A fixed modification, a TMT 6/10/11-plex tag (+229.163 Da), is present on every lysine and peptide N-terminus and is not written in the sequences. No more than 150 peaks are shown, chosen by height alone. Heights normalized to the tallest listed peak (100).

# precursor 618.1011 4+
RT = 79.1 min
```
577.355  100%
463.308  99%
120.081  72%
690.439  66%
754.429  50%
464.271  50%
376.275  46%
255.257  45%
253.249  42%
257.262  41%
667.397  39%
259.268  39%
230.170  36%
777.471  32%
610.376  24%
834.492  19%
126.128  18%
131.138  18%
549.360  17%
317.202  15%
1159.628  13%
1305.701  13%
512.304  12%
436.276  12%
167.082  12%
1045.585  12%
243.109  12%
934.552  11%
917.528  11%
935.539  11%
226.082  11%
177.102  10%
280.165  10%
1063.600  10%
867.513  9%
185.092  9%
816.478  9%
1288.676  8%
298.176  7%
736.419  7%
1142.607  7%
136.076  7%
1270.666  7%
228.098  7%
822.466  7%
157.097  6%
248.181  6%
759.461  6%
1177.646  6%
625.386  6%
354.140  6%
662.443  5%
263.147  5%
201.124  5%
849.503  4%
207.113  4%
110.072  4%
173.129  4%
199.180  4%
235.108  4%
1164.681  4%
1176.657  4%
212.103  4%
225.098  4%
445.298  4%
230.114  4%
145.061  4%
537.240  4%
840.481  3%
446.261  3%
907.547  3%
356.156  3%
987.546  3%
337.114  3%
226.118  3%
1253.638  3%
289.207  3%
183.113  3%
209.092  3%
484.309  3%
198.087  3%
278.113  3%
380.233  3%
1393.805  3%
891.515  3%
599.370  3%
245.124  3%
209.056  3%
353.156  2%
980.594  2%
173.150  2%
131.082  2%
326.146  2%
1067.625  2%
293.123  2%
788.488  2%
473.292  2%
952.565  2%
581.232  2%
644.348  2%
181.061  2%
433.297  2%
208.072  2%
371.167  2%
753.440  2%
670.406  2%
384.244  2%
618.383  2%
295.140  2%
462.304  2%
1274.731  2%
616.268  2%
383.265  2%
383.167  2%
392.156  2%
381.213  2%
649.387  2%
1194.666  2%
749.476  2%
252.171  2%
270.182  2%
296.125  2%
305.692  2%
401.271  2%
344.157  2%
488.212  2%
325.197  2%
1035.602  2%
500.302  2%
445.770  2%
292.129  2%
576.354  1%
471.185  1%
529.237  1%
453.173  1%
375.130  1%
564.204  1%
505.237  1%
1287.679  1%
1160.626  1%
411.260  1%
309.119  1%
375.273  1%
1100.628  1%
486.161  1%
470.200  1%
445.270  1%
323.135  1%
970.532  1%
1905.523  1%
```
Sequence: SFLLSGTQNQPSLLSGFSK [99%]
Modified residues: only the fixed ones | Molecular formula: C106[13C]8H183N25[15N]2O33 | Calculated mass: 2468.3681 Da | Precursor error: +2.9 ppm | Matched intensity: 70% | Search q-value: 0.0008 | Order not shown by the fragments: none
Peaks accounted for: 577.355 b3, 463.308 y2, 120.081 F immonium, 690.439 b4, 754.429 y5, 464.271 b2, 376.275 y1, 667.397 y4, 230.170 cleaved tag, 777.471 b5, 610.376 y3, 834.492 b6, 126.128 tag reporter, 131.138 tag reporter, 549.360 a3, 317.202 b1, 1159.628 b9-H2O, 1305.701 b10, 436.276 a2, 167.082 internal-PS-H2O, 1045.585 b8-H2O, 243.109 internal-QN, 917.528 b7-H2O, 935.539 b7, 280.165 internal-PSL-H2O, 1063.600 b8, 867.513 y6, 185.092 internal-PS, 816.478 b6-H2O, 1288.676 b10-NH3, 298.176 internal-PSL, 736.419 y5-H2O, 157.097 internal-PS-CO, 759.461 b5-H2O, 1177.646 b9, 662.443 a4, 201.124 internal-LS, 849.503 y6-H2O, 207.113 internal-FS-CO, 173.129 internal-LS-CO, 235.108 internal-FS, 1164.681 y9, 212.103 internal-TQ-H2O, 445.298 y2-H2O, 230.114 internal-TQ, 145.061 internal-SG, 446.261 b2-H2O, 907.547 a7, 226.118 internal-QP, 289.207 a1, 183.113 internal-LS-H2O, 980.594 y7, 326.146 internal-TQN-H2O, 1067.625 y8, 371.167 internal-QNQ, 1274.731 y10-H2O, 649.387 y4-H2O, 749.476 a5, 305.692 y3²⁺, 344.157 internal-TQN, 325.197 y4-H2O²⁺, 1035.602 a8, 292.129 internal-SGF, 1287.679 b10-H2O, 1160.626 b9-H2O iso1, 411.260 internal-PSLL

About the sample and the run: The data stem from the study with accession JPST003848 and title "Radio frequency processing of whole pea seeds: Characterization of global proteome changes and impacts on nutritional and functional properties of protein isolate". The sample analysed here came from Lathyrus oleraceus subsp. oleraceus. The sample: material: seed protein isolate. Protease for the digest: trypsin. The instrument in this experiment was Q Exactive.